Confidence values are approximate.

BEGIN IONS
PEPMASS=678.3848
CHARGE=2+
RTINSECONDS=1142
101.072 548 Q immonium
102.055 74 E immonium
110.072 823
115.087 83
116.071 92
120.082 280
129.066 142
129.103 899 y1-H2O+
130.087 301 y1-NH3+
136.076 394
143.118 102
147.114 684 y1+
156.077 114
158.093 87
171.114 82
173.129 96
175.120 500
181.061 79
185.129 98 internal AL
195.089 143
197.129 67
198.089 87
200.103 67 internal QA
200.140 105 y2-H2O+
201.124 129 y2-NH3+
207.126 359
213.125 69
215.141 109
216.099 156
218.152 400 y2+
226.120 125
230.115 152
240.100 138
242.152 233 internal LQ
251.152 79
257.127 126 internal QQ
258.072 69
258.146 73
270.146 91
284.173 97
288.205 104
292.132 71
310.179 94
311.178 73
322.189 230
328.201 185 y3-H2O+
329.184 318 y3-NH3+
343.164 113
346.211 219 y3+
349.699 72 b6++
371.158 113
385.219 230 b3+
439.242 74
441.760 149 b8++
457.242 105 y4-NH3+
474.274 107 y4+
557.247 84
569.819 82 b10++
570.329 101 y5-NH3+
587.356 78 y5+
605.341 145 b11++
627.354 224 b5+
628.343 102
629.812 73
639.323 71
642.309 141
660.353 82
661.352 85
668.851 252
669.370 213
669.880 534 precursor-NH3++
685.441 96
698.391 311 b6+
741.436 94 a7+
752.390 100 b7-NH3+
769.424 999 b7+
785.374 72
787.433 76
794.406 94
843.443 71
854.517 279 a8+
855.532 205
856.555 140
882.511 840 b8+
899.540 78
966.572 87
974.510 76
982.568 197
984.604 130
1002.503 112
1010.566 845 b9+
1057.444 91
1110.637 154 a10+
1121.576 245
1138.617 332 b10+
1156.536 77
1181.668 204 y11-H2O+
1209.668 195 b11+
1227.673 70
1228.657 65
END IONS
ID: RVELEAALQQAK [99%]
Modified residues: none
Monoisotopic mass: 1354.7569 Da
Mass error: -1.3 ppm
Backbone bonds with an ion: 8 of 11
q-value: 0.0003
Species: Homo sapiens
Precursor neutral mass: 1354.755 Da

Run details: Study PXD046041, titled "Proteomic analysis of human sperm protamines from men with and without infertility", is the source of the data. Source organism: Homo sapiens. Sample conditions: material: sperm; extract: acid-extracted protamines, gel bands of protamine 1 and 2. Proteolysis was carried out with trypsin. Source instrument: Orbitrap Fusion Lumos.